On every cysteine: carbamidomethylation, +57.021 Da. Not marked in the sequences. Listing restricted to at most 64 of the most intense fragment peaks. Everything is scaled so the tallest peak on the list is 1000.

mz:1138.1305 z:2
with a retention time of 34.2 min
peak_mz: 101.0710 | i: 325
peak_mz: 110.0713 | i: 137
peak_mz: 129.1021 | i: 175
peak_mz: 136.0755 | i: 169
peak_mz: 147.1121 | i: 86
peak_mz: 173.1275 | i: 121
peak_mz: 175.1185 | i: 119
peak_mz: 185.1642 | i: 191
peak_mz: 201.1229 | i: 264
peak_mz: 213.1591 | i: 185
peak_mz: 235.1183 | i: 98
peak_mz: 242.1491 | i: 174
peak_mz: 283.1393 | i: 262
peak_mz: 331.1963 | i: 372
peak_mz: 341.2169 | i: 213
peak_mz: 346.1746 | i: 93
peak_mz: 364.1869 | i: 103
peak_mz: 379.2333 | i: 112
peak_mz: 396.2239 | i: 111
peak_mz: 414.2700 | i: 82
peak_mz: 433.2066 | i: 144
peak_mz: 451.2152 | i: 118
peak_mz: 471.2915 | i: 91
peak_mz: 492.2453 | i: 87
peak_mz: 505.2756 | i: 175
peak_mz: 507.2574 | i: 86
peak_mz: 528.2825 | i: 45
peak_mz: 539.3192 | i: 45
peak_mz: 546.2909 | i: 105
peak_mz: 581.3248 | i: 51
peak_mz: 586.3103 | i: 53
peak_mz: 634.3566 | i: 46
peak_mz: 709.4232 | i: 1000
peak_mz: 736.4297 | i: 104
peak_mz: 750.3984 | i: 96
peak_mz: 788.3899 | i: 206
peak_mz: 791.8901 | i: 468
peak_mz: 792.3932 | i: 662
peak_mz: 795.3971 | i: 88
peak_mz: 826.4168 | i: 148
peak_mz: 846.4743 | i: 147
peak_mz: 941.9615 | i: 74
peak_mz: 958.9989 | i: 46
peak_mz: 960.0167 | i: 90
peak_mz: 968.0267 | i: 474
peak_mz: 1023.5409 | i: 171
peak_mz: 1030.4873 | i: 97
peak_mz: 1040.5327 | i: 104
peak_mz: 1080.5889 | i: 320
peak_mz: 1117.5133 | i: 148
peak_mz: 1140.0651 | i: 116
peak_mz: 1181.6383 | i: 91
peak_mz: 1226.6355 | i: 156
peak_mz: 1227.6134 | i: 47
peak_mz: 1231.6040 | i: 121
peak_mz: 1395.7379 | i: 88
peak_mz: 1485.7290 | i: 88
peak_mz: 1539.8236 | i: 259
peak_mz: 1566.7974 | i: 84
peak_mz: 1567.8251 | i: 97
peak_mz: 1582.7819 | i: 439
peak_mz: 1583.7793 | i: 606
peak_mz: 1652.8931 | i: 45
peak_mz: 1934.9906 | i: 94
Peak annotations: 147.1121 is y1 | 331.1963 is y3 | 709.4232 is y7 | 846.4743 is y8 | 1080.5889 is y10 | 1181.6383 is y11 | 1539.8236 is y15 | 1652.8931 is y16 | 968.0267 is y19++ | 213.1591 is b2 | 341.2169 is b3 | 736.4297 is b7 | 129.1021 is y1-H2O | 1023.5409 is y20-NH3++ | 185.1642 is a2 | 283.1393 is internal PAN | 379.2333 is internal PPAL | 396.2239 is internal PANL | 101.0710 is imm Q | 110.0713 is imm H
Peptide call: VLQPANLGSTLTPHHPPALPSK
Confidence: fairly confident, 90%
Theoretical neutral mass: 2274.2485 Da; Matched intensity: 43%; From protein: Msx2-interacting protein (SPEN, Q96T58); Species: Homo sapiens; Precursor neutral mass: 2274.246 Da; Stretches of unproven order: V1-L2, P4-N6, G8-L11, P13-H14, P16-L19, P20-S21

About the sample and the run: The sample derives from Homo sapiens. These are HCD spectra.